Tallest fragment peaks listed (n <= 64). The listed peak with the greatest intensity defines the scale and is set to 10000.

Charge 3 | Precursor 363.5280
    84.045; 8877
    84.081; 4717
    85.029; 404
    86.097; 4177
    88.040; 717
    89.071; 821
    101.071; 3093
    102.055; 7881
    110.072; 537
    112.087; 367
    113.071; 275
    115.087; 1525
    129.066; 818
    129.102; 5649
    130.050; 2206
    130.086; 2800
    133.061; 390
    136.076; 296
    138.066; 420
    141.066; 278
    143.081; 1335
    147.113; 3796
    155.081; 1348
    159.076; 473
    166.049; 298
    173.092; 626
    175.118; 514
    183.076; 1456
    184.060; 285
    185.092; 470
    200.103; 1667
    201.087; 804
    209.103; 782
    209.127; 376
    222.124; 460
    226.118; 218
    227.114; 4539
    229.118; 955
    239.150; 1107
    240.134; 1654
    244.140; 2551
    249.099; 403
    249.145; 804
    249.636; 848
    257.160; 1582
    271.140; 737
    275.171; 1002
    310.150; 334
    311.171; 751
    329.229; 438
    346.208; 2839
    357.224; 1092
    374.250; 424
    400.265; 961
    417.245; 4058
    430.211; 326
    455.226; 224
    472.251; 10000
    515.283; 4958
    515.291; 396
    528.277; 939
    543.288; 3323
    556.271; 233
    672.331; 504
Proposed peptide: SRLDAEAAQK
Reliability: 0.99
Modifications: none; Calculated monoisotopic mass: 1087.5622 Da; Explained intensity: 70%; Cleavages seen: 8 of 9; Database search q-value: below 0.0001; Organism: Priestia megaterium; Order not fixed by the main ion series: S1-R2
Labelled peaks:
immonium E-H2O 84.045
immonium K-NH3 84.081
immonium L/I 86.097
immonium D 88.040
immonium Q 101.071
immonium E 102.055
immonium R-NH3 112.087
y1-H2O+ 129.102
y1-NH3+ 130.086
y1+ 147.113
y4++ 209.127
b2-NH3+ 227.114
b2+ 244.140
y2-H2O+ 257.160
internal AAQ 271.140
y2+ 275.171
a3+ 329.229
y3+ 346.208
b3+ 357.224
y4+ 417.245
b4-NH3+ 455.226
b4+ 472.251
a5+ 515.291
y5-H2O+ 528.277
b5+ 543.288
b6+ 672.331

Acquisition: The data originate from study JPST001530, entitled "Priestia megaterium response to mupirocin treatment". Sample origin: Priestia megaterium NBRC 15308 = ATCC 14581. Sample details: strain: NBRC 15308 (ATCC 14581). The digest was prepared with trypsin. Run on Q Exactive.